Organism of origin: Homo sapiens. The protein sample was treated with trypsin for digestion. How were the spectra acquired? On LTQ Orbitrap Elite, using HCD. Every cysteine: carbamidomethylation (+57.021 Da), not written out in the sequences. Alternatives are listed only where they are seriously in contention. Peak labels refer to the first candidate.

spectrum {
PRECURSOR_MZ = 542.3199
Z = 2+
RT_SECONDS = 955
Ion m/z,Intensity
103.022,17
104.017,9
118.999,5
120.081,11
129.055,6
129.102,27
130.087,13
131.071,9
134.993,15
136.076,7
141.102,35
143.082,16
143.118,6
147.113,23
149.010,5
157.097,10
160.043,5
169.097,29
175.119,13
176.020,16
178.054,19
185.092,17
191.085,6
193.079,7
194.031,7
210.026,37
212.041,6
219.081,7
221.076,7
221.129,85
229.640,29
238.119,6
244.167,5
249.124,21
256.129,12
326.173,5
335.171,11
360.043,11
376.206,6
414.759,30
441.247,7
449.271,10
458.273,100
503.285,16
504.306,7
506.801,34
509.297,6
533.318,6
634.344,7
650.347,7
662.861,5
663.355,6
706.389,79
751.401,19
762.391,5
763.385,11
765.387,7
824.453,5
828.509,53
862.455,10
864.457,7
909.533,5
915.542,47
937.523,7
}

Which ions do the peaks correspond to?
y1 147.11
y7 828.51
y7++ 414.76
y8 915.54
y8++ 458.27
y9++ 506.80
b2 169.10
b3 256.13
b9 937.52
y1-H2O 129.10
y1-NH3 130.09
y8-H2O++ 449.27
b3-H2O 238.12
b4-H2O 335.17
a2 141.10
a9 909.53
precursor-H2O++ 533.32
internal PS-CO 157.10
internal PS 185.09
immonium F 120.08

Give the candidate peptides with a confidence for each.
{"APSPARPFLK": "99%"}